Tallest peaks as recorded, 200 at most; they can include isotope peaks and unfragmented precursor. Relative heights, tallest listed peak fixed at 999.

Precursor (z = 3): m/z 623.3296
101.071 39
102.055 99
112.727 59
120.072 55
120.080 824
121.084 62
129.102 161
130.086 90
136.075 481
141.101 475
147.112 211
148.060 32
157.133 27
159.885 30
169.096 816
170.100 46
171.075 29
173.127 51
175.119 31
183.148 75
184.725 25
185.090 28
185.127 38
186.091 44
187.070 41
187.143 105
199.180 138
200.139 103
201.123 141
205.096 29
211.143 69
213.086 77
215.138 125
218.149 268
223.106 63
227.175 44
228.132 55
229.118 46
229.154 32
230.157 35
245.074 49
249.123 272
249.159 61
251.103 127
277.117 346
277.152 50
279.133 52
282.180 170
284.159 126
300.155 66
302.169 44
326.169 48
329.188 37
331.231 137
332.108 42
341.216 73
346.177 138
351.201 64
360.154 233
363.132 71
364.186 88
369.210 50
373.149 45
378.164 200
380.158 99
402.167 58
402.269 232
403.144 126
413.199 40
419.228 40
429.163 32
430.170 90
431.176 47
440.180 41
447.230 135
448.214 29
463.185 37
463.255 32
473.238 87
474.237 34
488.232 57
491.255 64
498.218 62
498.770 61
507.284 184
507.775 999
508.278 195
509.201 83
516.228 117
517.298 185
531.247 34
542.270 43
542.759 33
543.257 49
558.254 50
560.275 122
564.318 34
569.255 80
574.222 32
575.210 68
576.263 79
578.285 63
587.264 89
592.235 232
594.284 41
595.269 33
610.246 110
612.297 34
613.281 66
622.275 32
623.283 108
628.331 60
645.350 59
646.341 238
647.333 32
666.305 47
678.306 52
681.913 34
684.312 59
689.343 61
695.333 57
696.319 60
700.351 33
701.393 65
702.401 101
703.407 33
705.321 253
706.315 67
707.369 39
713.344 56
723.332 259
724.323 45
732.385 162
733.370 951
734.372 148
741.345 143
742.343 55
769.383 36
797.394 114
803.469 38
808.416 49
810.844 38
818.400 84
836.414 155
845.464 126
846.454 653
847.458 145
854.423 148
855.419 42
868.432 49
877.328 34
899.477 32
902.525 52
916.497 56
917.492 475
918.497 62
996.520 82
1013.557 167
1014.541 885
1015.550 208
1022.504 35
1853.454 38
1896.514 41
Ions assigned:
ion	m/z
E immonium	102.055
F immonium	120.080
F immonium isotope	121.084
y1-H2O	129.102
y1-NH3	130.086
Y immonium	136.075
PA-CO internal	141.101
y1	147.112
AL-CO internal	157.133
PA internal	169.096
PA internal isotope	170.100
LP-CO internal	183.148
AL internal	185.127
DA internal	187.070
TL-CO internal	187.143
y2-H2O	200.139
y2-NH3	201.123
LP internal	211.143
TL internal	215.138
y2	218.149
SY-CO internal	223.106
Q[Deamidated]D internal	245.074
a2	249.123
YL-CO internal	249.159
SY internal	251.103
b2	277.117
YL internal	277.152
LPA internal	282.180
TLS-H2O internal	284.159
DAL internal	300.155
TLS internal	302.169
y3	331.231
SQ[Deamidated]D internal	332.108
LSY-H2O internal	346.177
b3-H2O	360.154
LSY internal	364.186
PALS internal	369.210
b3	378.164
y4	402.269
SQ[Deamidated]DA internal	403.144
a4	463.255
b4-H2O	473.238
b4-H2O isotope	474.237
b4	491.255
y10-H2O 2+	498.770
y10 2+	507.775
y10 2+ isotope	508.278
y5	517.298
b5-H2O	560.275
y11 2+	564.318
b5	578.285
PALSQ[Deamidated]D internal	613.281
y6-H2O	628.331
y6	646.341
a6	713.344
b6-H2O	723.332
y7	733.370
y7 isotope	734.372
b6	741.345
b6 isotope	742.343
b7-H2O	836.414
y8	846.454
y8 isotope	847.458
b7	854.423
b7 isotope	855.419
y9-H2O	899.477
y9	917.492
y9 isotope	918.497
y10-H2O	996.520
y10	1014.541
y10 isotope	1015.550
b9	1022.504
Matches: {"FETLSYLPALSQ[Deamidated]DALAK": "98%"}
PTMs: deamidation on Q12
Formula: C86H134N18O28
Explained intensity: 70%
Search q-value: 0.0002
Residues whose order the peaks leave open: F1-E2

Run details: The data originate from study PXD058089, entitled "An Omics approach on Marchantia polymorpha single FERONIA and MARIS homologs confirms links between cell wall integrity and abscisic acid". Species: Marchantia polymorpha. Sample conditions: run type: fraction series; material: thallus with rhizoids; pooled conditions: Tak-1, Tak-2, Mpfer-1, Mpmri-1; extract: strong cation exchange fractionation; fraction: SCX fraction 5. Proteolysis: trypsin. Note that the data were acquired on Q Exactive Plus with HCD fragmentation.